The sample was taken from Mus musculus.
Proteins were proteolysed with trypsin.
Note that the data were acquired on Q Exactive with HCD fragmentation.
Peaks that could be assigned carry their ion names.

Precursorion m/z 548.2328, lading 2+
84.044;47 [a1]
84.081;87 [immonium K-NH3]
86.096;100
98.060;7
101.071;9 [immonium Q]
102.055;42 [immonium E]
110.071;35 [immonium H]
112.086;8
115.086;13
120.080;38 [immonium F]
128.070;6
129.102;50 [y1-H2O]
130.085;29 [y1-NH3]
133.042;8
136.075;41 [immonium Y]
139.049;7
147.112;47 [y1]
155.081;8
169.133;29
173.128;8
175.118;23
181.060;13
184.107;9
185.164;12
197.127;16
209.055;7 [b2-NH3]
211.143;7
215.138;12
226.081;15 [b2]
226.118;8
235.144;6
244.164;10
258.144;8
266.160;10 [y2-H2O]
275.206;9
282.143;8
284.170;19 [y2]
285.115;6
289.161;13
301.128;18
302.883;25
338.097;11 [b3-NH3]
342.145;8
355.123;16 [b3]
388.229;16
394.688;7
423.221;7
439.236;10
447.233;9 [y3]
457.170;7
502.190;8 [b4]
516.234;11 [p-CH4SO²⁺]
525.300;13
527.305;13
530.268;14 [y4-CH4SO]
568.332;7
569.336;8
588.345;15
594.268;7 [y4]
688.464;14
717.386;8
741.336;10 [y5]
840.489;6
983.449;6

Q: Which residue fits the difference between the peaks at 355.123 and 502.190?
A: The distance between the peaks is 147.067, which fits the residue mass of phenylalanine (F), 147.068.

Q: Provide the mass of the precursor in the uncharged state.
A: M = (m/z − 1.00728) × 2 = 1094.451 Da.

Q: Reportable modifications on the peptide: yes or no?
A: Yes, the following: cyclisation to pyroglutamate on the N-terminus and oxidation on M5.

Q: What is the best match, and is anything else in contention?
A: {"[-17.0265]-QNEFM[+15.9949]YHK": 0.99}